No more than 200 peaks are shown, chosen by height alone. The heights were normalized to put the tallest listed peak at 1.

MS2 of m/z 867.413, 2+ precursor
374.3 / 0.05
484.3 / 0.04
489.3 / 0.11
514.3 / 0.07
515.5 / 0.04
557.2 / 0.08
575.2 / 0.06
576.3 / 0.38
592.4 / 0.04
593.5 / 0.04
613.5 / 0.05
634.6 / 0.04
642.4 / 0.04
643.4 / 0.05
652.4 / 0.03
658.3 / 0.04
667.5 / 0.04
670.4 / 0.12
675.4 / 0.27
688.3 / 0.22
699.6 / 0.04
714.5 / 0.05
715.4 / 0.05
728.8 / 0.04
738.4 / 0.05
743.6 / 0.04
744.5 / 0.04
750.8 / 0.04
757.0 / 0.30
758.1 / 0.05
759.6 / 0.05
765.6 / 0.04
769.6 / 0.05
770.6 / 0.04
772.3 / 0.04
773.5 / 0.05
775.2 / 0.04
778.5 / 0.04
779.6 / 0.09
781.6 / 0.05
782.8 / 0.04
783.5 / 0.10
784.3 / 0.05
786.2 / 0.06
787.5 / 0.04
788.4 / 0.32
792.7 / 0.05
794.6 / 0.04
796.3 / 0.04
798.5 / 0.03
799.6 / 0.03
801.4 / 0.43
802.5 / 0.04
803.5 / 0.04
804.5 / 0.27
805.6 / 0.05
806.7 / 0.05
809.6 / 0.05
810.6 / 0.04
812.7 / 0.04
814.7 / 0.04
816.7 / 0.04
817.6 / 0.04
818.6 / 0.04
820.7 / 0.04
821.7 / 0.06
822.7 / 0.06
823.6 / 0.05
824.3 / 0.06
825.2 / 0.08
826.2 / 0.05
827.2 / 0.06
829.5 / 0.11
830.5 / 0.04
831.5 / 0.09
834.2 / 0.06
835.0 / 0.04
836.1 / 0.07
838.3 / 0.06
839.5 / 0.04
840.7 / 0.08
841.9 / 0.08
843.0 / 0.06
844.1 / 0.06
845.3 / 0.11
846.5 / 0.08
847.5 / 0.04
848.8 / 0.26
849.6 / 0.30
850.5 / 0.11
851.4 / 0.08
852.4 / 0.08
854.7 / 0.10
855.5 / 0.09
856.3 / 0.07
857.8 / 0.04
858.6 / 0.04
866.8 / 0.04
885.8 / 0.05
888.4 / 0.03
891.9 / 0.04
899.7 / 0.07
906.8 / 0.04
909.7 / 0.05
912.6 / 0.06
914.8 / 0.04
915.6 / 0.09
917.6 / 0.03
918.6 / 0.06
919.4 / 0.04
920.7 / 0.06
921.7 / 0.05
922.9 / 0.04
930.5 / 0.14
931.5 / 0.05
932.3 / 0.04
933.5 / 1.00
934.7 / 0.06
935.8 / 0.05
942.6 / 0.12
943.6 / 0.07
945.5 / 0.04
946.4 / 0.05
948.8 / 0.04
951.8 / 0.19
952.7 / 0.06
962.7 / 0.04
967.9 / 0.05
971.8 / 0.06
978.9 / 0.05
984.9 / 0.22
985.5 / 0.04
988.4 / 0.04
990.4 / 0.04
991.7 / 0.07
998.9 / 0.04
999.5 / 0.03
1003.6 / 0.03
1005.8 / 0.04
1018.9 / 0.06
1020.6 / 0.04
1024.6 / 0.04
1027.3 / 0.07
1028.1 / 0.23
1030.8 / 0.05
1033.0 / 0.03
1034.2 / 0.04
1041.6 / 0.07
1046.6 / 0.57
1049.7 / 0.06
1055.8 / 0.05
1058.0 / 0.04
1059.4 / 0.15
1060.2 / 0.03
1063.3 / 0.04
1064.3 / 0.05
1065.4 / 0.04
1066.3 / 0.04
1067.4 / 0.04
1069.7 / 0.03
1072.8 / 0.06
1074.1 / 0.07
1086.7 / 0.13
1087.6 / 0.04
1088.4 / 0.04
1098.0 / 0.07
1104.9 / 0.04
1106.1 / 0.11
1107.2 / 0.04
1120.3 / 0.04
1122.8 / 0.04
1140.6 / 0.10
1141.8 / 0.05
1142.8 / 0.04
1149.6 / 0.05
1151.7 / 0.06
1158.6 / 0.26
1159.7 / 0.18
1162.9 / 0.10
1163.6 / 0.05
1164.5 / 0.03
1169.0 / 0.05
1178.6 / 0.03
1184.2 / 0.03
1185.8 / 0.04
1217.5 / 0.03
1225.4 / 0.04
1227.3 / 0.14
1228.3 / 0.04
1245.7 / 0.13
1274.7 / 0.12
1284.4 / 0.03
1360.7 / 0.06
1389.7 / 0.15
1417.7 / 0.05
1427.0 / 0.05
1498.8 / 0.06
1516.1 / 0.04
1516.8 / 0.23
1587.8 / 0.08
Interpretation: SAWDDLIEEVSDGVAK, 99%
Modified residues: none
Intensity explained: 36%
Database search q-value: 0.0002
Neutral mass: 1732.811 Da
Stretches of unproven order: S1-A2
Peak identities: 374.3 (y4), 489.3 (y5), 557.2 (b5-H2O), 575.2 (b5), 576.3 (y6), 670.4 (b6-H2O), 675.4 (y7), 688.3 (b6), 783.5 (b7-H2O), 784.3 (b7-H2O 13C), 788.4 (y14++), 801.4 (b7), 802.5 (b7 13C), 804.5 (y8), 805.6 (y8 13C), 915.6 (y9-H2O), 930.5 (b8), 931.5 (b8 13C), 933.5 (y9), 1046.6 (y10), 1059.4 (b9), 1060.2 (b9 13C), 1140.6 (b10-H2O), 1158.6 (b10), 1245.7 (b11), 1274.7 (y12), 1360.7 (b12), 1389.7 (y13), 1417.7 (b13), 1516.8 (b14), 1587.8 (b15)

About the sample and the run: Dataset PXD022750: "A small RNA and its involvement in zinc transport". Species: Haloferax volcanii. Recorded for this sample: strain: H66; genotype: wild type; material: cells; extract: cytosolic fraction; medium: Hv-Ca medium with uracil; time: exponential phase (OD650 0.6-0.74). The peptides result from digestion with trypsin. The instrument was LTQ Orbitrap Velos, and the fragmentation method was CID. Low-resolution MS/MS; allow 0.5 m/z on fragment masses.